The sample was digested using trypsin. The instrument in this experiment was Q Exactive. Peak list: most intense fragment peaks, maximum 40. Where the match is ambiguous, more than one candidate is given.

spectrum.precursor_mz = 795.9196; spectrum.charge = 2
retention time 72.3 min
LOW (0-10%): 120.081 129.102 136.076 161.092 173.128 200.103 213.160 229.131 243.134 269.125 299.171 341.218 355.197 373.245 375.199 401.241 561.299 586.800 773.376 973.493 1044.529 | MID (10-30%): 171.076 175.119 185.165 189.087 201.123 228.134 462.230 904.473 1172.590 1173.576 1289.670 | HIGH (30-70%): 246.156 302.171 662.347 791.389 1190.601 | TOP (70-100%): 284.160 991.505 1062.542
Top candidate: TSLVQASLETVSEAR (very high, 99%)
Molecular formula: C66H115N19O26; Monoisotopic mass: 1589.8261 Da; Error: -0.9 ppm; Intensity explained: 97%; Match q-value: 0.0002; Neutral mass: 1589.825 Da; Residues the ladder does not order: T1-S2
Peaks accounted for: 161.092 [a2], 171.076 [b2-H2O], 173.128 [internal-SL-CO], 175.119 [y1], 185.165 [internal-LV-CO], 189.087 [b2], 200.103 [internal-QA], 201.123 [internal-SL], 213.160 [internal-LV], 228.134 [internal-VQ], 229.131 [y2-NH3], 243.134 [internal-LE], 246.156 [y2], 284.160 [b3-H2O], 299.171 [internal-VQA], 302.171 [b3], 341.218 [internal-LVQ], 373.245 [a4], 375.199 [y3], 401.241 [b4], 462.230 [y4], 561.299 [y5], 586.800 [y11-H2O²⁺], 662.347 [y6], 773.376 [y7-H2O], 791.389 [y7], 904.473 [y8], 973.493 [y9-H2O], 991.505 [y9], 1044.529 [y10-H2O], 1062.542 [y10], 1172.590 [y11-H2O], 1173.576 [y11-NH3], 1190.601 [y11], 1289.670 [y12]